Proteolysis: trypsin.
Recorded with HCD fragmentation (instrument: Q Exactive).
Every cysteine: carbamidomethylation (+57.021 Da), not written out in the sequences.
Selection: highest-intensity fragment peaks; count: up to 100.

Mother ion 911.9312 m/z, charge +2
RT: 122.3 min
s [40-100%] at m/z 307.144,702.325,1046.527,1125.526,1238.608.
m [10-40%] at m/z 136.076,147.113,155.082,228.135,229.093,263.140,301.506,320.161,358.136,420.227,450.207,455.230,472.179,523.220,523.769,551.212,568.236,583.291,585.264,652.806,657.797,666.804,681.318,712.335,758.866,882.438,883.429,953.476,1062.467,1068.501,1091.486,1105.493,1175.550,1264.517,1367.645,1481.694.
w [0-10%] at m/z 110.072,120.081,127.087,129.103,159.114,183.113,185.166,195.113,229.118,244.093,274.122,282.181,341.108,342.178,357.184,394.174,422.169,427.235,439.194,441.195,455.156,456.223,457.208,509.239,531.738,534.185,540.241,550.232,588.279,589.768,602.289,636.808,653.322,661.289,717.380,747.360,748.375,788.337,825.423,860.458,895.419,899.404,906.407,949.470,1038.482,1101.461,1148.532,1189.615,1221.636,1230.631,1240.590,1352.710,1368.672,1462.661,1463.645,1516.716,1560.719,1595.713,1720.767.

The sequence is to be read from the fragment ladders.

The neutral mass of the precursor (m/z 911.9312, 2+) is 1821.848 Da.

With water plus a proton (19.018) as the starting point, the y ladder from the C-terminus reads:
y1 147.113: +128.095 = K
y2 307.144: +160.031 = C(+57.02)
y3 420.227: +113.083 = L/I
y4 583.291: +163.064 = Y
y5 712.335: +129.044 = E
y6 825.423: +113.088 = L/I
y7 882.438: +57.015 = G
y8 953.476: +71.038 = A
y9 1068.501: +115.025 = D
y10 1125.526: +57.025 = G
y11 1238.608: +113.082 = L/I
y12 1367.645: +129.037 = E
y13 1481.694: +114.049 = N
Gap between the last y ion and the whole peptide (MH+): 341.16 = an open gap

Here is the b series, read from the N-terminus and starting from a proton (1.007):
b2 228.135: +227.128 = a gap that may be A + R, or L/I + N, or Q + V (this step gives no order)
b3 342.178: +114.043 = N
b4 456.223: +114.045 = N
b5 585.264: +129.041 = E
b? 1240.590: +655.326 = an open gap

These steps get as far as [227.128 Da]NNELGDAGLEYLCK, leaving the gaps open. Leu and Ile weigh the same, so both are written L.

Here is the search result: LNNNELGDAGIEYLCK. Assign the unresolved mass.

LN accounts for the 227.128 gap (calc. 227.127).
Peptide mass: 1821.857 Da (calculated).

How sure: 99%
Identified fragments: 129.103: y1-H2O, 136.076: Imm-Y, 147.113: y1, 228.135: b2, 229.093: int NN, 244.093: int NE, 274.122: int LC, 307.144: y2, 342.178: b3, 358.136: int NNE, 420.227: y3, 439.194: b4-NH3, 456.223: b4, 472.179: int NNNE, 568.236: b5-NH3, 583.291: y4, 585.264: b5, 681.318: b6-NH3, 712.335: y5, 825.423: y6, 882.438: y7, 953.476: y8, 1068.501: y9, 1125.526: y10, 1238.608: y11, 1240.590: b12, 1367.645: y12, 1481.694: y13, 1516.716: b14